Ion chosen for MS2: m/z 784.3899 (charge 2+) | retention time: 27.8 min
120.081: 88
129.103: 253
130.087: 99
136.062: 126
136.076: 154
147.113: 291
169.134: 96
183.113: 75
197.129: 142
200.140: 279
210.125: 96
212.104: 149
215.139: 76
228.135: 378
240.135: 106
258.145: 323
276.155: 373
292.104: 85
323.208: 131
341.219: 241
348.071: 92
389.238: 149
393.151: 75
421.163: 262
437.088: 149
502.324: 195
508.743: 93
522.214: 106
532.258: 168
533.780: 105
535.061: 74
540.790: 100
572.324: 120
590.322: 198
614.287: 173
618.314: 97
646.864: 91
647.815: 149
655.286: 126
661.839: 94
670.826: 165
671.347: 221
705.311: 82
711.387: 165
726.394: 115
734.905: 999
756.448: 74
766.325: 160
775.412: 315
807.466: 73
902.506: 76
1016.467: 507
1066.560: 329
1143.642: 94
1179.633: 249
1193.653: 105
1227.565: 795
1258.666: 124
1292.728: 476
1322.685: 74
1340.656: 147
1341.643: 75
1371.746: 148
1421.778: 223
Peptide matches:
- QVLPNPWDNVEEK (confident)
Modified residues: none
Formula: C70H106N18O23
Monoisotopic mass: 1566.7678 Da
Precursor mass error: -1.6 ppm
Explained intensity: 37%
Bonds covered: 6 of 12
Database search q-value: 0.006
Measured neutral mass: 1566.765 Da
Order taken from the database: Q1-V2, P4-N5, P6-D8, N9-E11
Marked peaks:
129.103 y1-H2O
130.087 y1-NH3
147.113 y1
200.140 a2
210.125 b2-H2O
228.135 b2
258.145 y2-H2O
276.155 y2
323.208 b3-H2O
341.219 b3
508.743 y8++
614.287 y10++
618.314 y5
670.826 y11++
1016.467 y8
1227.565 y10
1340.656 y11

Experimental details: Conditions of this sample: organism: Desulfofundulus kuznetsovii; strain: TPOSR; material: cells; genotype: wild type; treatment: electron donor: lactate (control); dose: 20 mM; time: mid-exponential phase; setting: 55 °C. The protein sample was treated with trypsin for digestion. Instrument: Orbitrap Exploris 480; fragmentation: HCD.